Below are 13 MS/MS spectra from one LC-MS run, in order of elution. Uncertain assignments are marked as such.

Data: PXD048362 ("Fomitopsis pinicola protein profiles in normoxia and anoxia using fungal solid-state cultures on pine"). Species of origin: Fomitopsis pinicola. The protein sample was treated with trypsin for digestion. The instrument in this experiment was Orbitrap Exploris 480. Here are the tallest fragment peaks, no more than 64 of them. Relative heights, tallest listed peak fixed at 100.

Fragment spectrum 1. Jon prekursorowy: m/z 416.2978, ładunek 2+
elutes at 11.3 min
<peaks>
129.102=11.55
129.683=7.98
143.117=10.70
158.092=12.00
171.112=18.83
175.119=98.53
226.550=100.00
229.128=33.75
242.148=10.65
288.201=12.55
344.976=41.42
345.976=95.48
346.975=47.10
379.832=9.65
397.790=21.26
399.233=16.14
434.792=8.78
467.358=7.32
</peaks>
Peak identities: nothing assigned
Likeliest peptide: unknown

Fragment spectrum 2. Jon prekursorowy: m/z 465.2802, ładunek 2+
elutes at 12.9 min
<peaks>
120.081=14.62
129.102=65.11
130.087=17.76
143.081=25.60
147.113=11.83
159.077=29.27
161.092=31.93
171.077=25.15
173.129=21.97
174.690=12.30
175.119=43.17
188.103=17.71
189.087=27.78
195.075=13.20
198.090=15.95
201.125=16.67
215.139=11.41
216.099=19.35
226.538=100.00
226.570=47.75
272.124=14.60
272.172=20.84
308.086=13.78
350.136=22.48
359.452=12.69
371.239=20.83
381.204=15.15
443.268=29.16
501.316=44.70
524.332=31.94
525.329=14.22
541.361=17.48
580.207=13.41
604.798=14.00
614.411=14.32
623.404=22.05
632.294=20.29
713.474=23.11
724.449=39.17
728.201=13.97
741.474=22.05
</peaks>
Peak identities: a2 = 161.09, b2-H2O = 171.08, y1 = 175.12, b2 = 189.09, b3-H2O = 272.12, y2 = 272.17, y6^2+ = 371.24, y4-NH3 = 524.33, y4 = 541.36, y5-NH3 = 623.40, y6-NH3 = 724.45, y6 = 741.47
Likeliest peptide: STTVLRPR
Match confidence: possible, 60%

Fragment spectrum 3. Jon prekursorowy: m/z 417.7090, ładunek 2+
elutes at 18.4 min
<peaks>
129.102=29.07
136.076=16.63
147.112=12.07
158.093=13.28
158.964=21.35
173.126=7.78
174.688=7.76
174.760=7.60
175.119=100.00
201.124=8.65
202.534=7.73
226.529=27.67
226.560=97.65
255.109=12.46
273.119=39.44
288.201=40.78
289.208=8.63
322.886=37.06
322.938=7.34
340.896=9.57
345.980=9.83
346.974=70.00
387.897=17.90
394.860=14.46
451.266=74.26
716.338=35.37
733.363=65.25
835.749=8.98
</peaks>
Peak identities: nothing assigned
Likeliest peptide: no confident match

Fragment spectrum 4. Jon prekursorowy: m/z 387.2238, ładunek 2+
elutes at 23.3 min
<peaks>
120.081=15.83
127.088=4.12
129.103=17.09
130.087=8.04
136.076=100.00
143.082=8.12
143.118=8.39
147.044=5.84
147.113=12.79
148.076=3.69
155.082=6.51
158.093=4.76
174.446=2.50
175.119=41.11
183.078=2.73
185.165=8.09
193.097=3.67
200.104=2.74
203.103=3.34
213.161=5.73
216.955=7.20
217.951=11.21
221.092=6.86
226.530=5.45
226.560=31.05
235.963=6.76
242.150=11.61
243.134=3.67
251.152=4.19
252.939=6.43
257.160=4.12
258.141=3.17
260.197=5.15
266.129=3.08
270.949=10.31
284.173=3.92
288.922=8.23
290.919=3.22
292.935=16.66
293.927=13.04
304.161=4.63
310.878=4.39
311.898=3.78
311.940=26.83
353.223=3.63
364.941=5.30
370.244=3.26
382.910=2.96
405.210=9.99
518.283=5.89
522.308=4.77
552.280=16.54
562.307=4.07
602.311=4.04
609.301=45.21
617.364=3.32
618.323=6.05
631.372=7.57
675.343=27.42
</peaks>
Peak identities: y1-H2O = 129.10, y1-NH3 = 130.09, b2 = 143.08, y1 = 147.11, y2 = 260.20, y4 = 518.28, y5 = 631.37
Likeliest peptide: AAIEELK
Match confidence: unlikely, 30%
Lower-ranked matches: AAIELEK (unlikely, 5%)
More than one sequence is compatible with the scan.

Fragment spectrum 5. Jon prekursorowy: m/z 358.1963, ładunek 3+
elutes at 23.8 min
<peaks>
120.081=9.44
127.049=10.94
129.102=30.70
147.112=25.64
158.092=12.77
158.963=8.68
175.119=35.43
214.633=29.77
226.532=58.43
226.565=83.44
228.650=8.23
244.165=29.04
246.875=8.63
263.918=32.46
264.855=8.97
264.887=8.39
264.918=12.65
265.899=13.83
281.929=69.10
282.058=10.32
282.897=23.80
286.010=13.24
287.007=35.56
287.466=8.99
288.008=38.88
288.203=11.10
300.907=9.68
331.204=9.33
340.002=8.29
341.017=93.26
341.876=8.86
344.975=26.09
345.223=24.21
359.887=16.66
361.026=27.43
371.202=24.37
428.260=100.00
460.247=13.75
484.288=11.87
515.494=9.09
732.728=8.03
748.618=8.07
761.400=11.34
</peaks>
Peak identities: b2-NH3^2+ = 120.08, y1-NH3 = 158.09, y1 = 175.12, y2 = 288.20, y3 = 345.22, b3 = 371.20, y4 = 460.25, b4 = 484.29
Likeliest peptide: VRDLEDGLR
Match confidence: probable, 90%

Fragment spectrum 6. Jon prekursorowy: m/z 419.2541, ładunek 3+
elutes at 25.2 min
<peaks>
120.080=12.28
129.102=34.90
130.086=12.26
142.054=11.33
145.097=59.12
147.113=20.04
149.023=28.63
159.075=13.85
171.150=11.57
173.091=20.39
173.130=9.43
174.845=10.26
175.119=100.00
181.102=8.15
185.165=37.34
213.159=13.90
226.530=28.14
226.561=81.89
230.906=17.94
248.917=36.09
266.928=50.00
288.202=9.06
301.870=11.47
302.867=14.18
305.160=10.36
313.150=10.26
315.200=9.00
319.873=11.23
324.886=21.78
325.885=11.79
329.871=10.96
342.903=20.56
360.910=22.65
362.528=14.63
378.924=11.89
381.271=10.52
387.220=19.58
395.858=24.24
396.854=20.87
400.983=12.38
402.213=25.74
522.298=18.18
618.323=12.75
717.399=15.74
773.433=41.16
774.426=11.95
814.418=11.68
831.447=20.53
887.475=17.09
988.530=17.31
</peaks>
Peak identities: y1-H2O = 129.10, y1-NH3 = 130.09, y1 = 147.11, a2 = 185.17, b2 = 213.16, y9^2+ = 522.30, y5 = 618.32, y6 = 717.40, y7-NH3 = 814.42, y7 = 831.45
Likeliest peptide: IVVLNVNSNRK
Match confidence: probable, 90%

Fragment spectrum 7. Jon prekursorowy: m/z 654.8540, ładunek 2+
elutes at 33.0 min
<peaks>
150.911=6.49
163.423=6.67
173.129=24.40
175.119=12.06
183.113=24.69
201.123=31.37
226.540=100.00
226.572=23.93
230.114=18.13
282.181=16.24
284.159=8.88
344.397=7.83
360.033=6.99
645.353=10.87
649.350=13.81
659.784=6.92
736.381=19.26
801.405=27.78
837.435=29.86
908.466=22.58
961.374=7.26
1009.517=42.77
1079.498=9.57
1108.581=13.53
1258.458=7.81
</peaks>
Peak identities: nothing assigned
Likeliest peptide: no reliable match

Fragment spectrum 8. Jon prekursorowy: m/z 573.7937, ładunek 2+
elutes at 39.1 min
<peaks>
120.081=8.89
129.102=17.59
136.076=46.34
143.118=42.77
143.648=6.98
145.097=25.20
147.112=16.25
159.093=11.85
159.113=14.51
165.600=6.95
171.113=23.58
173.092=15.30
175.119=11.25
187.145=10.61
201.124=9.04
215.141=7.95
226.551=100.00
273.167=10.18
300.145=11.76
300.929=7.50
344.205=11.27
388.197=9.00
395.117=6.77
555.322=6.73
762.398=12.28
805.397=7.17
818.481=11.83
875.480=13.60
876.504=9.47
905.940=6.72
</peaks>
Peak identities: nothing assigned
Likeliest peptide: no confident match

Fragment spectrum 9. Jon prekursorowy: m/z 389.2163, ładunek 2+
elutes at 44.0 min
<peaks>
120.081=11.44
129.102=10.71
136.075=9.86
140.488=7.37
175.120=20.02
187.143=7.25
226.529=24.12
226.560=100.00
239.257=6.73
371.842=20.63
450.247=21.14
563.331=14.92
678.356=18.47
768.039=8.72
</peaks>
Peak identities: imm(F) = 120.08, y1 = 175.12, y4 = 450.25, y5 = 563.33, y6 = 678.36
Likeliest peptide: VDIGAFR
Match confidence: probable, 95%

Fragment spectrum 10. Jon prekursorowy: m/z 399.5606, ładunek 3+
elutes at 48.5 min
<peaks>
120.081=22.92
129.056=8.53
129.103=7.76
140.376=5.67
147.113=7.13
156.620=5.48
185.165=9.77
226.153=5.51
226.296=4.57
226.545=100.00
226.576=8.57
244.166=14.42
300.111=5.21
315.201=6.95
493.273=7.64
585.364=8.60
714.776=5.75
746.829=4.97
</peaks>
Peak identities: imm(F) = 120.08, y1-H2O = 129.10, y1 = 147.11, y2-H2O = 226.15, y2 = 244.17, y3 = 315.20, b4 = 493.27
Likeliest peptide: LLHELFEAPK
Match confidence: probable, 90%

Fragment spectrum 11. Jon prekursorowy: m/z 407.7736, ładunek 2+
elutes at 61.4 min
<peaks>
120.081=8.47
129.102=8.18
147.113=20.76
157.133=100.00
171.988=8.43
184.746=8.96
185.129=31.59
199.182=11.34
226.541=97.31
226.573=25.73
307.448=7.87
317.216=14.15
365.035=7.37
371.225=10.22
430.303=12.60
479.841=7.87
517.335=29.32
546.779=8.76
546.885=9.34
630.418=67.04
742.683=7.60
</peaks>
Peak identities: y1-H2O = 129.10, y1 = 147.11, a2 = 157.13, b2 = 185.13, y3 = 317.22, y4 = 430.30, y5 = 517.34, y6 = 630.42
Likeliest peptide: ALLSLGLK
Match confidence: probable, 95%

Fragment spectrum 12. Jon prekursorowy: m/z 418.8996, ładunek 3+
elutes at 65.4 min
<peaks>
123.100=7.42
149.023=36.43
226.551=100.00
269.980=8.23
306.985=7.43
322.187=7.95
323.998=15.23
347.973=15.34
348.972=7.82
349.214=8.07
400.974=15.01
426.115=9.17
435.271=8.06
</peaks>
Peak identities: y2 = 322.19, y3 = 435.27
Likeliest peptide: TKFTINDLFR
Match confidence: possible, 60%

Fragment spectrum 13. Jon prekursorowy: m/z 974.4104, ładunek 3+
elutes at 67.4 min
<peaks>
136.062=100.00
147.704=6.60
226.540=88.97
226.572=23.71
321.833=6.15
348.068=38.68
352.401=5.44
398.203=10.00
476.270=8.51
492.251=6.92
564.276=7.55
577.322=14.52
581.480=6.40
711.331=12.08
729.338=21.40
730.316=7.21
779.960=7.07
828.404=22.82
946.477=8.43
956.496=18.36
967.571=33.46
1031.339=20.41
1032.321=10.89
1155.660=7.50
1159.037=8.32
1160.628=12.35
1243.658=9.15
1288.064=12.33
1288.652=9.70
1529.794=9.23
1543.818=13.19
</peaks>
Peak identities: nothing assigned
Likeliest peptide: not identified